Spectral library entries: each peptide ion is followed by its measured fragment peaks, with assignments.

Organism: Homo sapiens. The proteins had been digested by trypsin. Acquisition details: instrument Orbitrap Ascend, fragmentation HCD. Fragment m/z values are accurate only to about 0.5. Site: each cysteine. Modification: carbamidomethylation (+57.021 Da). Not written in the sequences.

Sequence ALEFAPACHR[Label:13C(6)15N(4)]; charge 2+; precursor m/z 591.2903
120.02,9% = Imm-F
127.08,6%
129.09,9%
130.10,5%
136.07,5%
137.13,5%
143.08,5%
147.08,7%
157.15,30% = a2+
185.13,41% = y1+ or b2+
186.08,6%
198.17,6%
213.06,7%
249.09,6%
256.14,7%
257.14,12%
277.13,6%
278.15,6%
314.18,11% = b3+
322.15,5% = y2+
325.68,20% = y5++
340.13,5%
361.19,7% = y6++
372.14,5%
417.15,5%
461.22,5% = b4+
482.24,5% = y3+
488.19,5%
489.21,6%
490.26,8%
516.35,5%
518.34,5%
553.34,10% = y4+
554.44,6%
555.28,5%
556.20,5%
559.23,5%
573.48,6%
582.72,11%
587.34,5%
594.41,11%
595.42,10%
596.50,5%
632.38,7% = y5-H2O+
649.58,7%
650.38,100% = y5+
651.59,5%
703.51,5%
720.51,7%
721.42,37% = y6+
723.41,5%
731.63,5%
737.65,6%
868.47,37% = y7+
897.57,17%
904.54,5%
921.59,5%
925.68,5%
968.55,13%
969.52,29% = a9+
979.55,6%
993.52,7%
997.52,24% = y8+ or b9+
1068.65,8%
How sure: 0.99

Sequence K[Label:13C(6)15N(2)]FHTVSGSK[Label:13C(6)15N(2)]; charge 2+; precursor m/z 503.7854
136.12,11%
137.13,100% = y1-H2O+
155.05,10% = y1+
159.14,12%
182.03,15%
185.17,22%
210.95,11%
242.04,13% = y2+
249.07,12%
250.54,12%
285.12,23%
291.20,15%
303.31,12%
348.70,16%
353.26,20%
362.08,49% = y7++
372.24,13%
375.37,12%
379.37,15%
383.14,16%
384.13,13%
386.16,23% = y4+
390.12,19%
391.03,14%
402.84,25%
415.61,17%
418.89,12%
421.25,11% = b3+
423.52,10%
425.27,13%
426.79,42% = b8++ or y8-H2O++
433.64,11%
435.01,13%
435.85,11%
442.59,20%
451.15,11%
451.79,12%
454.03,13%
454.89,11%
467.39,17%
471.09,19%
476.15,11%
478.20,12%
481.29,12%
483.73,12%
485.15,27% = y5+
494.70,39% = p-H2O++
499.83,11%
508.61,13%
551.35,18%
571.06,11%
586.50,51% = y6+
593.86,11%
603.38,11% = b5-H2O+
652.07,13%
657.54,14%
688.36,23%
723.46,60% = y7+
757.45,10%
807.46,27%
830.55,32%
852.35,27%
870.60,31% = y8+
878.35,11%
How sure: 0.99

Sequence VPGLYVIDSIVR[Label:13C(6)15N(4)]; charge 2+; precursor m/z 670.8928
136.05,11% = Imm-Y
137.07,6%
143.11,5%
155.03,26%
159.15,5%
169.12,11% = a2+
173.14,10%
185.12,14% = y1+
199.13,24%
200.33,5%
201.08,9%
227.11,10%
232.06,8%
240.10,6%
254.07,11% = b3+
263.10,5%
268.20,35%
284.15,6% = y2+
298.12,4%
334.20,5%
339.23,21% = a4+
367.15,12% = b4+
371.28,4%
372.15,5%
397.21,6%
403.27,18%
412.18,5%
414.16,5%
431.18,26%
444.27,5%
455.34,7%
466.28,5% = y4-H2O+
484.29,34% = y4+
502.29,12% = a5+
515.01,7%
530.35,22% = b5+
540.35,4%
598.41,6%
599.37,26% = y5+
621.29,58% = y11++
644.32,6%
660.36,7%
673.44,7%
694.45,7% = y6-H2O+
712.47,68% = y6+
713.35,5% = y6+ iso1
743.45,11%
744.47,5%
760.97,4%
773.52,9%
811.57,72% = y7+
856.51,8%
857.51,7% = b8+
892.33,7%
945.42,5%
970.60,7%
974.59,100% = y8+
975.44,6% = y8+ iso1
1001.61,9%
1041.66,9%
1087.72,22% = y9+
1114.69,15%
1144.77,68% = y10+
1241.81,14% = y11+
How sure: 0.99